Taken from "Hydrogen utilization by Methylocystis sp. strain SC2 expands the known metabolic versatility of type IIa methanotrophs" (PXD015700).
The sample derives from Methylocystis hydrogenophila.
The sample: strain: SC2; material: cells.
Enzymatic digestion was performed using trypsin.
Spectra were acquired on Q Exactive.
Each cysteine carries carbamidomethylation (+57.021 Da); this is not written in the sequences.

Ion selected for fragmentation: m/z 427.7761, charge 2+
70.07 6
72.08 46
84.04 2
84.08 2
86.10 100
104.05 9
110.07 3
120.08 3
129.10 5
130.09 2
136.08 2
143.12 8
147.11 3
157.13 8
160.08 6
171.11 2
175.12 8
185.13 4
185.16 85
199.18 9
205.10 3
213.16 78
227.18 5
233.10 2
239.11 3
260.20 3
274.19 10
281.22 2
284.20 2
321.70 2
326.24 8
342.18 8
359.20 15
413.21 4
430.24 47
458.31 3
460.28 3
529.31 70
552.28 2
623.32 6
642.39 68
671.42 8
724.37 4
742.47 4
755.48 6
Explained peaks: 86.10 -> immonium L/I, 185.16 -> a2, 213.16 -> b2, 529.31 -> y5, 642.39 -> y6, 430.24 -> y4, 72.08 -> immonium V, 359.20 -> y3, 199.18 -> internal LI-CO, 175.12 -> y1, 326.24 -> b3, 342.18 -> y3-NH3, 143.12 -> internal VA-CO, 70.07 -> immonium P, 755.48 -> y7, 227.18 -> internal LI, 413.21 -> y4-NH3, 171.11 -> internal VA, 284.20 -> internal IVA, 321.70 -> y6++
Putative IDs:
1) VLIVAPSR | 99%
PTMs: none; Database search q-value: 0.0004; Observed mass: 853.538 Da; Residues whose order the peaks leave open: P6-S7